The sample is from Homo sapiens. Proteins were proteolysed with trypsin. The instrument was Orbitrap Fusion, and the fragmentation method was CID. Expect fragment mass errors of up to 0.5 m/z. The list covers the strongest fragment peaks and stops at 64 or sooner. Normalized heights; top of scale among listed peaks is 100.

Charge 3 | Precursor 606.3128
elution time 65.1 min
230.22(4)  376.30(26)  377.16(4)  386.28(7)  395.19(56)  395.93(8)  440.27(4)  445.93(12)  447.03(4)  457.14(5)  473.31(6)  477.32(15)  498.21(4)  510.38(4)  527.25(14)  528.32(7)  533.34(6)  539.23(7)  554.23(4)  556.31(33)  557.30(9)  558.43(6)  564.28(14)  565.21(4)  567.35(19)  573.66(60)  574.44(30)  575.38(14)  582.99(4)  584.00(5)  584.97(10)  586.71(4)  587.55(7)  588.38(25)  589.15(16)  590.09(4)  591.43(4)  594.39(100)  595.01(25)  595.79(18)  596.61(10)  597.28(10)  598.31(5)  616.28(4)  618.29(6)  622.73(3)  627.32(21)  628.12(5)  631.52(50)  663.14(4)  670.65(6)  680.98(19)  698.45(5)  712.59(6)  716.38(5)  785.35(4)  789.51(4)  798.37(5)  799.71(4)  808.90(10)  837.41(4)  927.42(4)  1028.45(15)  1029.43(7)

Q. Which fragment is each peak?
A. y1 376.30; y1 isotope 377.16; y6 2+ 395.19; b5-NH3 440.27; y7 2+ 445.93; b5 457.14; y2 477.32; y8 2+ 510.38; b6-NH3 539.23; b6 556.31; b6 isotope 557.30; y3 564.28; y3 isotope 565.21; y9 2+ 567.35; b7 627.32; y11 2+ 631.52; y12 2+ 680.98; y13 2+ 716.38; y6 789.51; b9 798.37; y15 2+ 808.90; b10 927.42; b11 1028.45; b11 isotope 1029.43

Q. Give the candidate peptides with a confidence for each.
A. SNPSAVAGNETPGASTK[TMT6plex]
Match confidence: 99%